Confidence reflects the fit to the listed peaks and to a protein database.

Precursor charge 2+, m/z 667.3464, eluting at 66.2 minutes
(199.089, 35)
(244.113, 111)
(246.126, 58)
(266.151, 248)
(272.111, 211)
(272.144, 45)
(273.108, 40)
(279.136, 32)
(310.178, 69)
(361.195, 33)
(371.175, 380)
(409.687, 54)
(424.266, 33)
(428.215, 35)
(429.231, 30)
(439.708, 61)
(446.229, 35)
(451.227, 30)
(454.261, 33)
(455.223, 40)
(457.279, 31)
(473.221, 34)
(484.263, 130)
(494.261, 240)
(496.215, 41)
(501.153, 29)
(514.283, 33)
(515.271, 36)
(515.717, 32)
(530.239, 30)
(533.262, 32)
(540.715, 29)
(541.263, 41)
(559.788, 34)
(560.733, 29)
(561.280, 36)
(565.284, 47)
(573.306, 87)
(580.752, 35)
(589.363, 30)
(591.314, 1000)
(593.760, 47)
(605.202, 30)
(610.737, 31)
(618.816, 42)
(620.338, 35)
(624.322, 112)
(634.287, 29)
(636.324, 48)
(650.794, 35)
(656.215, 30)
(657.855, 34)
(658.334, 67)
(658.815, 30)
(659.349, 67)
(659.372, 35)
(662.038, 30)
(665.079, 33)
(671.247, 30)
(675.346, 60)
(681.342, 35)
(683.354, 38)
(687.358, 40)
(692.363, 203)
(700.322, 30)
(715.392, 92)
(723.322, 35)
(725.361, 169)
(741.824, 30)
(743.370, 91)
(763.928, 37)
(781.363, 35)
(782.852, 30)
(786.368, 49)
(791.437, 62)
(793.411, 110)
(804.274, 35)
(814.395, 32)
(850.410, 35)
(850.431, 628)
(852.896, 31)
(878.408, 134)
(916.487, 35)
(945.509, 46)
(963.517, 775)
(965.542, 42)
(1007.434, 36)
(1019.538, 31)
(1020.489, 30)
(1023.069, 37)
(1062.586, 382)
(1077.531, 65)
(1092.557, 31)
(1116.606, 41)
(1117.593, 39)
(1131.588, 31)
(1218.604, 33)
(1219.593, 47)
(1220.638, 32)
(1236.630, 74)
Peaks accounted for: y2 +YK at 310.178; y4 +PS at 494.261; y5 +P at 591.314; y6 +T at 692.363; y7 +T at 793.411; y8 +G at 850.431; y9 +L at 963.517; y10 +V at 1062.586; y11 +C(+71.04) at 1236.630; y11 2+ at 618.816; b2 +PC(+71.04) at 272.111; b3 +V at 371.175; b4 +L at 484.263; b7 +GTT at 743.370; y5-H2O at 573.306; y9-H2O at 945.509; y11-NH3 at 1219.593; b6-H2O at 624.322; b7-H2O at 725.361; a2 at 244.113; p-H2O 2+ at 658.334
Hits:
- PC(+71.04)VLGTTPPSYK (prob. 0.99)
Precursor mass error: +2.6 ppm
Share of listed intensity explained: 60%
Bonds covered: 9 of 11
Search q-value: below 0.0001
Observed mass: 1332.678 Da
Order not fixed by the main ion series: P9-S10, Y11-K12

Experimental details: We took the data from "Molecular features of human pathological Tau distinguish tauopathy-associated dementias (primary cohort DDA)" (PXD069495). Source species: Homo sapiens. The sample: material: cerebral cortex; clinical group: chronic traumatic encephalopathy; extract: sarkosyl-insoluble fraction. Digestion protease: trypsin. Mass spectrometer: timsTOF Pro.